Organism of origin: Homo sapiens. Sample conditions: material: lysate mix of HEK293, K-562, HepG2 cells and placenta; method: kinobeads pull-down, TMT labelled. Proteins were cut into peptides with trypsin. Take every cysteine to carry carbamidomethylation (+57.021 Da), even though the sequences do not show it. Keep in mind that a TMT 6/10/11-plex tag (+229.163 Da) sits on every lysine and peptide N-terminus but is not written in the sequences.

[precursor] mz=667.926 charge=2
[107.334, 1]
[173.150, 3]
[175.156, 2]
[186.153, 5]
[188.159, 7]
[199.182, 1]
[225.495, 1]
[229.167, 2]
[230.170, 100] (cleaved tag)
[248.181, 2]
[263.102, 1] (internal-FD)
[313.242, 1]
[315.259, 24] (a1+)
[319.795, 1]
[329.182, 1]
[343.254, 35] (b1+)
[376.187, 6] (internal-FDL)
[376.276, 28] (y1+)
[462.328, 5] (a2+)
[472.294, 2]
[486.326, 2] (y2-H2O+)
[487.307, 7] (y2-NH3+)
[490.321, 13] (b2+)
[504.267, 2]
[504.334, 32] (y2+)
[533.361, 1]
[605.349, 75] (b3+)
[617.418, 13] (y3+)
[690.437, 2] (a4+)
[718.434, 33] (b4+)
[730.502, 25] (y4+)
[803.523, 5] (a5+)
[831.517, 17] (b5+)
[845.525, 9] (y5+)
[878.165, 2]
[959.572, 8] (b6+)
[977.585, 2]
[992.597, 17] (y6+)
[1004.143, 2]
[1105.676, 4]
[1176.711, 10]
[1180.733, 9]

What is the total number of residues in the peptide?
Its length is 7 residues.

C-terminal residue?
It is lysine (K).

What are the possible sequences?
LFDLIQK
Match confidence: high, 99%
Runners-up: -

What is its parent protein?
Dual specificity protein kinase CLK1 (CLK1, P49759), residues 450 to 456.

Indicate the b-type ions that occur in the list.
b1, b2, b3, b4, b5 and b6.

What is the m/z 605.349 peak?
The peak at m/z 605.349 comes from b3+, that is, the first 3 residues (LFD), charge 1+.

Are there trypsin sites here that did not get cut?
No missed cleavages.